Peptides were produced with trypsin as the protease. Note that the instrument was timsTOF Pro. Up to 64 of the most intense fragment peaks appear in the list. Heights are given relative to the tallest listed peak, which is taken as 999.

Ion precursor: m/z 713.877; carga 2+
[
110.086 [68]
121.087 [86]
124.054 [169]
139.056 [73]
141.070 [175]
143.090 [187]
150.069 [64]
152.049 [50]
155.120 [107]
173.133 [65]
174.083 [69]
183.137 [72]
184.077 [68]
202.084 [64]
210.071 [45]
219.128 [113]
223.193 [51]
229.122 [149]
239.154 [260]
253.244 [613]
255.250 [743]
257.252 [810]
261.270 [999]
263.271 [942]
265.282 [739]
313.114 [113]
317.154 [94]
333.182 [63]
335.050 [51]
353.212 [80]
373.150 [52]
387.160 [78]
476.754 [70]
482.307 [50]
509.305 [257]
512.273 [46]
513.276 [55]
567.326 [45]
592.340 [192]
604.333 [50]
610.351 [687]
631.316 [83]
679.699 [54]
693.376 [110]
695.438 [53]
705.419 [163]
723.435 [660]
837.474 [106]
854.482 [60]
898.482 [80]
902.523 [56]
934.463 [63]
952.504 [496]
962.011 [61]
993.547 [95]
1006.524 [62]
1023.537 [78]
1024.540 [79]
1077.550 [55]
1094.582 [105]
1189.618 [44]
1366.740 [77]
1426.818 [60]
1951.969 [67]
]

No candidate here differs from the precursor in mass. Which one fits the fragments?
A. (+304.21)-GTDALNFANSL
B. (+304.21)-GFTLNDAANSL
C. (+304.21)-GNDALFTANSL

(+304.21)-GFTLNDAANSL, option B.

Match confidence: high
Ions assigned:
333.182  y3+
509.305  b2+
592.340  b3-H2O+
610.351  b3+
695.438  a4+
705.419  b4-H2O+
723.435  b4+
837.474  b5+
952.504  b6+
1006.524  b7-NH3+
1023.537  b7+
1024.540  b7+ iso1
1077.550  b8-NH3+
1094.582  b8+